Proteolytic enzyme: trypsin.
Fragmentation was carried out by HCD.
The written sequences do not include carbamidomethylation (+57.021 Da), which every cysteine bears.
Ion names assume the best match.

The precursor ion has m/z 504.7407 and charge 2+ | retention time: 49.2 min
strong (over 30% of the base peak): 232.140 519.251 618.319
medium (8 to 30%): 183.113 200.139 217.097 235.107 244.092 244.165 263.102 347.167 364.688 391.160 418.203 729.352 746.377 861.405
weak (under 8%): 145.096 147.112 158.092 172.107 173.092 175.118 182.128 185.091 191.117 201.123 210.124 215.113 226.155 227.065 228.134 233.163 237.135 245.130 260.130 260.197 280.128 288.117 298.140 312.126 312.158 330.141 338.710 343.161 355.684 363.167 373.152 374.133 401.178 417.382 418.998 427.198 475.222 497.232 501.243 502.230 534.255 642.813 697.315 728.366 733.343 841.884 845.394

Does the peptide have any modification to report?
The answer is no.

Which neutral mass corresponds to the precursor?
Applying (m/z − 1.00728) × 2 yields 1007.467 Da.

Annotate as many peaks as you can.
145.096,internal TA-CO
158.092,y(1)-NH3
173.092,internal TA
175.118,y(1)
183.113,internal VT-H2O
200.139,internal QV-CO
201.123,internal VT
215.113,y(2)-NH3
228.134,internal QV
232.140,y(2)
235.107,a(2)
244.092,internal DQ
260.130,y(5)(2+)
263.102,b(2)
288.117,internal TAD
330.141,y(3)-NH3
343.161,internal DQV
347.167,y(3)
363.167,a(3)
364.688,y(7)-H2O(2+)
373.152,b(3)-H2O
374.133,b(3)-NH3
391.160,b(3)
401.178,y(4)-NH3
418.203,y(4)
501.243,y(5)-H2O
502.230,y(5)-NH3
519.251,y(5)
618.319,y(6)
728.366,y(7)-H2O
729.352,y(7)-NH3
746.377,y(7)
861.405,y(8)

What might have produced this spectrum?
- FDQVTADGR: 99%

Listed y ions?
y1, y2, y3, y4, y5, y6, y7 and y8.

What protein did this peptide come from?
NADH dehydrogenase I chain E (nuoE, Q6MIR6, Bdellovibrio bacteriovorus), residues 110 to 118.

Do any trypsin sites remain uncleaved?
No, none.

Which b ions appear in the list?
b2 and b3.